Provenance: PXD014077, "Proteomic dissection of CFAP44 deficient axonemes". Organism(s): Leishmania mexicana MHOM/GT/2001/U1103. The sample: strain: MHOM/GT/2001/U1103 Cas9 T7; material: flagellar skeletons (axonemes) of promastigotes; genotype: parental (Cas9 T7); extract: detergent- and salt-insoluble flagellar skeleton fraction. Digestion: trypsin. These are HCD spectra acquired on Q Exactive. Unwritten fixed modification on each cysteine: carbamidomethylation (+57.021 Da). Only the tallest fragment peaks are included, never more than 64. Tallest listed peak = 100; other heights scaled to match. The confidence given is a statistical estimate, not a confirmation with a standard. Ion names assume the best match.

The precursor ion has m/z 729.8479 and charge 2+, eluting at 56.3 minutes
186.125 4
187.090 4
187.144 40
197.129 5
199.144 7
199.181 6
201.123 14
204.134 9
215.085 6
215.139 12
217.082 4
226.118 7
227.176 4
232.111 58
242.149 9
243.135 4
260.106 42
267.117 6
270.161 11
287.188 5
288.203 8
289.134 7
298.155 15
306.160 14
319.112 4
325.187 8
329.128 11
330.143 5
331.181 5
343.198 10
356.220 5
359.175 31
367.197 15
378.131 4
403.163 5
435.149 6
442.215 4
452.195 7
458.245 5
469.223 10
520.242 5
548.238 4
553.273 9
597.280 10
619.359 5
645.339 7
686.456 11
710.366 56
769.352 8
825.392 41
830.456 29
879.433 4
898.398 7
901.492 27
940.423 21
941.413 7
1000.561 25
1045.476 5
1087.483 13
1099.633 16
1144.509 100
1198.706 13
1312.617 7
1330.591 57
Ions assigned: 287.188 (a2), 289.134 (y2-NH3), 298.155 (b2-NH3), 306.160 (y2), 378.131 (FDD internal), 435.149 (GFDD internal), 452.195 (y3-NH3), 469.223 (y3), 520.242 (DLQY internal), 597.280 (y4), 710.366 (y5), 825.392 (y6), 940.423 (y7), 1087.483 (y8), 1144.509 (y9), 1330.591 (y10)
Proposed sequence: KWGFDDLQYMR
Reliability: 99%
Theoretical neutral mass: 1457.6762 Da; Mass error: +3.5 ppm; Matched intensity: 40%; Backbone bonds with an ion: 9 of 10; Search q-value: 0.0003; Measured neutral mass: 1457.681 Da
Probable second peptide in the scan: CVVVVAPACIITR (2+, m/z 729.40): 260.106 (b2), 359.175 (b3), 458.245 (b4), 830.456 (y7), 901.492 (y8), 1000.561 (y9), 1099.633 (y10), 1198.706 (y11)